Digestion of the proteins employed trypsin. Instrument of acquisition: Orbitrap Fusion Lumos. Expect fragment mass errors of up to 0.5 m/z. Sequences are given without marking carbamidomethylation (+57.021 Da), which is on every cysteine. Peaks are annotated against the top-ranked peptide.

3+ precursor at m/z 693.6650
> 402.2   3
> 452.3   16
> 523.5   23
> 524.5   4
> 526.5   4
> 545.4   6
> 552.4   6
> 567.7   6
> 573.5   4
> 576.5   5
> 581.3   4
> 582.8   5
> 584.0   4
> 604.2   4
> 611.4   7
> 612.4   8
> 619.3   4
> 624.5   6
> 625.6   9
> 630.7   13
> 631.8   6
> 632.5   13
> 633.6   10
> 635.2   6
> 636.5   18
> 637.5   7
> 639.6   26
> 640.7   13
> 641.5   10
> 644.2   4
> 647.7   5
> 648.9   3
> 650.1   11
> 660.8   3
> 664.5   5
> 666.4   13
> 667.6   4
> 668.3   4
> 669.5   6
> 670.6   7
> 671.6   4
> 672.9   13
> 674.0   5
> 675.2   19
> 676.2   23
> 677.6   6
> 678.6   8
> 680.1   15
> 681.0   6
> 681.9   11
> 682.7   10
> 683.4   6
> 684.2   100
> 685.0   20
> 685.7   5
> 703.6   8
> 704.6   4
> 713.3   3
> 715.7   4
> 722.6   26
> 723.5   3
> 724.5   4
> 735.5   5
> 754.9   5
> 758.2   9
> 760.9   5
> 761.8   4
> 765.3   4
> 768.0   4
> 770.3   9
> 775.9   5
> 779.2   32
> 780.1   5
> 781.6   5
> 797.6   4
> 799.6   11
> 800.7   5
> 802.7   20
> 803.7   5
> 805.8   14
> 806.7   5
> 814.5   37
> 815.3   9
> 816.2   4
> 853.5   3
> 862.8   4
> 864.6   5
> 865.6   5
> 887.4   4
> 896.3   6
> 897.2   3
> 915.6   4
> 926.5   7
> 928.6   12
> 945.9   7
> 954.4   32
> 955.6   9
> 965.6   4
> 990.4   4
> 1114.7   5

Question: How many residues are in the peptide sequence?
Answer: Length: 18 residues.

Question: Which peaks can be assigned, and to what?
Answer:
452.3	y3 +YNR
523.5	y4 +A
636.5	y5 +L
799.6	y6 +Y
928.6	y7 +E
1114.7	y9 +GE
650.1	y11²⁺ +PS
965.6	b9
722.6	b13²⁺
779.2	b14²⁺ +L
814.5	b15²⁺ +A
524.5	y4 iso1
637.5	y5 iso1
800.7	y6 iso1

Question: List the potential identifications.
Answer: IIDHSTNPSGEEYLAYNR (0.99)